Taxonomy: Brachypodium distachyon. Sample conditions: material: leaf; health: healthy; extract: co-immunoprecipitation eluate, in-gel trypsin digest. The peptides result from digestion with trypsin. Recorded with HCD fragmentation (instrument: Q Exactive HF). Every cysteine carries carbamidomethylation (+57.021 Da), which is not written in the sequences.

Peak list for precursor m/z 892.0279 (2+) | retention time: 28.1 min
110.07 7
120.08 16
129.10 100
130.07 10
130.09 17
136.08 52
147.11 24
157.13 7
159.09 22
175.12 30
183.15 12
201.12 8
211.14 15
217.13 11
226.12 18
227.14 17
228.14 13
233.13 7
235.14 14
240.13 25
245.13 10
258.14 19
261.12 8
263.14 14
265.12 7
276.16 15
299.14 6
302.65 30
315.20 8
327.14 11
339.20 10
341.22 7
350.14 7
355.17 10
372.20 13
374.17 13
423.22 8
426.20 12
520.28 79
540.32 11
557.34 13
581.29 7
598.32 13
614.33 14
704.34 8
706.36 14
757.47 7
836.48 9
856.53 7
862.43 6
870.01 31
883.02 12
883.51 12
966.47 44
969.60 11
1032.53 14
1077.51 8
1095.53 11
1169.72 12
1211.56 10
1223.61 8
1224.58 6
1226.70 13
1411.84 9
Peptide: TGGRIESILVSLPLTAR, 90%
Modified residues: none
Chemical formula: C78H139N23O24
Calculated mass: 1782.0363 Da
Mass error: +2.8 ppm
Matched intensity: 17%
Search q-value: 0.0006
Source protein: Oxygen-dependent coproporphyrinogen-III oxidase, chloroplastic (LOC100832294, I1J1N0)
Position in protein: 348-364
Species: Brachypodium distachyon
Order not fixed by the main ion series: T1-R4, I5-E6, S7-I8, S11-L12, P13-A16
Fragment annotation:
110.07 7 n/a
120.08 16 n/a
129.10 100 n/a
130.07 10 n/a
130.09 17 n/a
136.08 52 n/a
147.11 24 n/a
157.13 7 n/a
159.09 22 n/a
175.12 30 y1+
183.15 12 n/a
201.12 8 n/a
211.14 15 n/a
217.13 11 n/a
226.12 18 n/a
227.14 17 n/a
228.14 13 n/a
233.13 7 n/a
235.14 14 n/a
240.13 25 n/a
245.13 10 n/a
258.14 19 n/a
261.12 8 n/a
263.14 14 n/a
265.12 7 n/a
276.16 15 n/a
299.14 6 n/a
302.65 30 n/a
315.20 8 n/a
327.14 11 n/a
339.20 10 n/a
341.22 7 n/a
350.14 7 n/a
355.17 10 b4-NH3+
372.20 13 b4+
374.17 13 n/a
423.22 8 n/a
426.20 12 n/a
520.28 79 n/a
540.32 11 y5-NH3+
557.34 13 y5+
581.29 7 n/a
598.32 13 n/a
614.33 14 b6+
704.34 8 n/a
706.36 14 n/a
757.47 7 y7+
836.48 9 n/a
856.53 7 y8+
862.43 6 n/a
870.01 31 n/a
883.02 12 prec-H2O++
883.51 12 prec-NH3++
966.47 44 n/a
969.60 11 y9+
1032.53 14 n/a
1077.51 8 n/a
1095.53 11 n/a
1169.72 12 y11+
1211.56 10 n/a
1223.61 8 n/a
1224.58 6 n/a
1226.70 13 b12+
1411.84 9 y13+